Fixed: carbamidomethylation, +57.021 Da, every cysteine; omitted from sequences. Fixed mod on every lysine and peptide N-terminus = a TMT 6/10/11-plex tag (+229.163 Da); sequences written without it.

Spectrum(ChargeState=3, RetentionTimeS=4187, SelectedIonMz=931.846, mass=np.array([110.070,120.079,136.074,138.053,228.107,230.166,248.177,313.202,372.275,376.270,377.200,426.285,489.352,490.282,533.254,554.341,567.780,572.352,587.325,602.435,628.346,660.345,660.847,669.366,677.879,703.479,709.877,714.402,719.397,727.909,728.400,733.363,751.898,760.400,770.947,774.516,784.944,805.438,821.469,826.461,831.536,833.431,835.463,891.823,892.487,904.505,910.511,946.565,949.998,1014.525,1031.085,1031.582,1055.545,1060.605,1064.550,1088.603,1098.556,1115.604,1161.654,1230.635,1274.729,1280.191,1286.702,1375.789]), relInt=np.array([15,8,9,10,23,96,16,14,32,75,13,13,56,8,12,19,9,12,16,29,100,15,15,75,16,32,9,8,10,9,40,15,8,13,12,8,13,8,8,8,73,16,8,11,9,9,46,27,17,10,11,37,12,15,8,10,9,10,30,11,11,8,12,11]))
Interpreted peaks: 376.270 y1 | 489.352 y2 | 602.435 y3 | 703.479 y4 | 774.516 y5 | 831.536 y6 | 946.565 y7 | 1060.605 y8 | 1161.654 y9 | 1274.729 y10 | 1375.789 y11 | 1031.085 y16^2+ | 1088.603 y17^2+ | 377.200 b1 | 490.282 b2 | 733.363 b4 | 660.345 b8^2+ | 709.877 b9^2+ | 760.400 b10^2+ | 426.285 b2-CH4SO | 554.341 b3-CH4SO | 669.366 b4-CH4SO | 910.511 precursor-CH4SO^3+ | 587.325 internal DGKG | 230.166 tag ion | 660.847 b8^2+ 13C
Call: M[+15.9949]IQDGKGDVTITNDGATILK
Assignment confidence: high
Mods: oxidation on M1
Monoisotopic mass: 2792.5562 Da
Intensity explained: 56%
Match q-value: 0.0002
Source protein: T-complex protein 1 subunit delta (Cct4, P80315)
Observed mass: 2792.516 Da
Residues the ladder does not order: G5-D8

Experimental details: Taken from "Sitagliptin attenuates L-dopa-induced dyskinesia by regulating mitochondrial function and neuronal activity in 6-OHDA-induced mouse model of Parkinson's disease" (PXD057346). The sample derives from Mus musculus. Sample conditions: run type: fraction series; material: striatum; mixed conditions: vehicle + L-dopa and sitagliptin + L-dopa; fraction: fraction 05. Proteolysis was carried out with trypsin. Setup: Orbitrap Exploris 240, HCD.